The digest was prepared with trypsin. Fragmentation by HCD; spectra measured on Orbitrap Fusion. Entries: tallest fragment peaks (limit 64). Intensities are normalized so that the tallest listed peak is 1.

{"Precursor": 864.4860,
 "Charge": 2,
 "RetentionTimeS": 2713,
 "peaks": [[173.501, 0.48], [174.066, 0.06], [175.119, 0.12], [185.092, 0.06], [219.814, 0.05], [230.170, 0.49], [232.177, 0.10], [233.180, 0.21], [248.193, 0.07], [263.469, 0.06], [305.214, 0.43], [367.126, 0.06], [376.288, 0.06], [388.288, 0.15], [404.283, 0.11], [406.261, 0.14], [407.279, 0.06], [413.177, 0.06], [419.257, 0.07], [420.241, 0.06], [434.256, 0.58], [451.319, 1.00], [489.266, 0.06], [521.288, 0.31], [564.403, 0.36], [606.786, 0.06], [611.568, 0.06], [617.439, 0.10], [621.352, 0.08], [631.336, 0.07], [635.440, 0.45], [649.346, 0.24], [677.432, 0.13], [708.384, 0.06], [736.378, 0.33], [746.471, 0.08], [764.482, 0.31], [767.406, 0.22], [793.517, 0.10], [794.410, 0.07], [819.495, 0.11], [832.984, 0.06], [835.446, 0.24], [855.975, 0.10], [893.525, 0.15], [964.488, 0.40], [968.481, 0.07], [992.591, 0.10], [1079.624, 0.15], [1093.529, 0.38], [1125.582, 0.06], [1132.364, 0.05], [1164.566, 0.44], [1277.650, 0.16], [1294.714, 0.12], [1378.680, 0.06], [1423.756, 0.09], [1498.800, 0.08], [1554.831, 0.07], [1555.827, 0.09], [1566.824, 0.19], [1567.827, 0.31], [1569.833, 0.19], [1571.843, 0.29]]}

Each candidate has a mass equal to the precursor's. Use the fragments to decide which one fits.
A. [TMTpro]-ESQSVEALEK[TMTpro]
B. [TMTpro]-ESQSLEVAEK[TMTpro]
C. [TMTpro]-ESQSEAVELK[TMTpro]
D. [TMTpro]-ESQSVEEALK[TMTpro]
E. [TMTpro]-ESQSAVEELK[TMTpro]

[TMTpro]-ESQSVEEALK[TMTpro], choice D. Matches (b and y ions) = 13 for A, 9 for B, 11 for C, 17 for D and 11 for E.

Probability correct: 0.99
Assigned peaks:
mz,ion
305.21,tag ion
406.26,a1
434.26,b1
451.32,y1
521.29,b2
564.40,y2
621.35,a3
631.34,b3-H2O
635.44,y3
649.35,b3
708.38,a4
736.38,b4
746.47,y4-H2O
764.48,y4
835.45,b5
855.98,precursor-NH3(2+)
893.53,y5
964.49,b6
992.59,y6
1079.62,y7
1093.53,b7
1164.57,b8
1277.65,b9
1294.71,y9